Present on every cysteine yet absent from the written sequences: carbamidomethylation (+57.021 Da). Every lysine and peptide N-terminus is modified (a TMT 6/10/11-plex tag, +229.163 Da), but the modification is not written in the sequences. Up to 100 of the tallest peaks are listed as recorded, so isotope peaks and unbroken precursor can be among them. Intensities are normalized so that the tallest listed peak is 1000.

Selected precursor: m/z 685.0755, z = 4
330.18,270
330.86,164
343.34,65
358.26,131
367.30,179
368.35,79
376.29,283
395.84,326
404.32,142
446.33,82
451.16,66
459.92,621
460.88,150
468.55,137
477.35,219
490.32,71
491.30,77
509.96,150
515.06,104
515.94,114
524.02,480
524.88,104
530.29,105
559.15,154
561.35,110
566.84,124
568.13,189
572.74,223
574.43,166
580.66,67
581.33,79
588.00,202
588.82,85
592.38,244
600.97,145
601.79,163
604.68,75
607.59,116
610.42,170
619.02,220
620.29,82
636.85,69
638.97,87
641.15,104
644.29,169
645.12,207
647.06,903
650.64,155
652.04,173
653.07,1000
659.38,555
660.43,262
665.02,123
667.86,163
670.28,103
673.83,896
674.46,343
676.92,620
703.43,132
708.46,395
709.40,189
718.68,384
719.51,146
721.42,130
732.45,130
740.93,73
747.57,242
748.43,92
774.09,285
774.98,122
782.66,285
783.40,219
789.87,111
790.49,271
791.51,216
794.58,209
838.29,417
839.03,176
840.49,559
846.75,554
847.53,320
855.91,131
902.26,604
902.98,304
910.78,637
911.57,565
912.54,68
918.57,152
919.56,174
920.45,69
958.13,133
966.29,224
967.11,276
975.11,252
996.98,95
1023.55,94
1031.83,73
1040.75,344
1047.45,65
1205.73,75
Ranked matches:
#1 HYEMQQQQFQHLYQEWER, probability 99%
Mods: only the fixed ones
Molecular formula: C120[13C]4H174N33[15N]O35S
Mass error: +0.8 ppm
Intensity explained: 26%
Bonds covered: 12 of 17
Measured neutral mass: 2736.273 Da
Matched peaks:
y13^2+	910.78
b5^2+	459.92
b3	659.38
y12^2+	846.75
b6^2+	524.02
y10^2+	718.68
b4^2+	395.84
y11^2+	782.66
b4	790.49
b3 13C	660.43
y5	747.57
y9^2+	645.12
b7^2+	588.00
b1	367.30
b8^2+	652.04
b5	918.57
b2	530.29
y7	1023.55
y5 13C	748.43
y3	490.32

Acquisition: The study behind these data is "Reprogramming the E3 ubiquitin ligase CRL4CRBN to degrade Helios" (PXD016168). The sample under study is from Homo sapiens. Experimental condition: run type: fraction series; strain: Jurkat; material: cells; health: T-cell acute lymphoblastic leukemia cell line; time: 4 hours; tmt channels: vehicle (DMSO) x3, ALV1 1 µM, ALV2 1 µM; fraction: 14. Proteins were proteolysed with trypsin. Note that the data were acquired on Orbitrap Fusion Lumos with CID fragmentation. Fragment tolerance: 0.5 m/z.